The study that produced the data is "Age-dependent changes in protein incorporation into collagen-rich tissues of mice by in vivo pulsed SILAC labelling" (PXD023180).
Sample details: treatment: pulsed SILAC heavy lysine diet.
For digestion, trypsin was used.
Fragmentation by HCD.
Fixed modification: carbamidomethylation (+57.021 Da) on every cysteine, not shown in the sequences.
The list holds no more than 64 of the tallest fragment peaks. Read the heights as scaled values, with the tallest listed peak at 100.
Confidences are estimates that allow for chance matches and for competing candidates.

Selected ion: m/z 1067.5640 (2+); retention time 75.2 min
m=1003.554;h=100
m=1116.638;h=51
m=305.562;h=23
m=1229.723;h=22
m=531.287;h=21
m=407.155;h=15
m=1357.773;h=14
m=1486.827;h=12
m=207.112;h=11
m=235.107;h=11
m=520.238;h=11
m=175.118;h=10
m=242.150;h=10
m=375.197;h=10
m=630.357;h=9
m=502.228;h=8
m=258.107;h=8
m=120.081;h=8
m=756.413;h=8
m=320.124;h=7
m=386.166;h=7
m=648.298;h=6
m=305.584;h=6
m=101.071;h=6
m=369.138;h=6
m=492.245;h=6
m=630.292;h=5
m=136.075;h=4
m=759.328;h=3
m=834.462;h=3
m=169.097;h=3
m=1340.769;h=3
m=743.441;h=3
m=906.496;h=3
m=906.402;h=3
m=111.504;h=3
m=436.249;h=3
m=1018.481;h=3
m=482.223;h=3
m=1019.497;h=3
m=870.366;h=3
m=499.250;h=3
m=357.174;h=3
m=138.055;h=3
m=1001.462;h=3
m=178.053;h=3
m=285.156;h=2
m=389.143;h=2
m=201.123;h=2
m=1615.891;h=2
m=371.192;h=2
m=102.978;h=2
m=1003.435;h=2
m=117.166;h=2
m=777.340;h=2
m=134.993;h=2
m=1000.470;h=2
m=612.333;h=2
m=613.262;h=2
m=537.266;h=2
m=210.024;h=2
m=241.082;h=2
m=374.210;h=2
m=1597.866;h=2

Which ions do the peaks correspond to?
175.118	y1 +R
375.197	y3 +AQ(deam)
531.287	y5 +GV
630.357	y6 +V
743.441	y7 +L
906.496	y8 +Y
1003.554	y9 +P
1116.638	y10 +L
1229.723	y11 +I
1357.773	y12 +Q
1486.827	y13 +E
235.107	b2 +SF
407.155	b4 +GD
520.238	b5 +L
648.298	b6 +Q
777.340	b7 +E
1018.481	b9 +QI
1597.866	y14-NH3
389.143	b4-H2O
502.228	b5-H2O
630.292	b6-H2O
759.328	b7-H2O
1000.470	b9-H2O
1001.462	b9-NH3
207.112	a2
492.245	a5
242.150	LQ internal
258.107	QE internal
320.124	FGD internal
357.174	DLQ internal
371.192	LQE internal
386.166	QEQ internal
499.250	LQEQ internal
101.071	imm. Q
120.081	imm. F
136.075	imm. Y

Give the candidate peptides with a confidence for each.
- SFGDLQEQILPYLVGVAQ(deam)R | 0.95

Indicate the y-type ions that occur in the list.
y1, y3, y5, y6, y7, y8, y9, y10, y11, y12 and y13.

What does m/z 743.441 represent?
That peak, m/z 743.441, is y7: the last 7 residues (LVGVAQR), charge 1+.

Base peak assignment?
What appears at m/z 1003.554 is y9, namely the last 9 residues (PYLVGVAQR), charge 1+.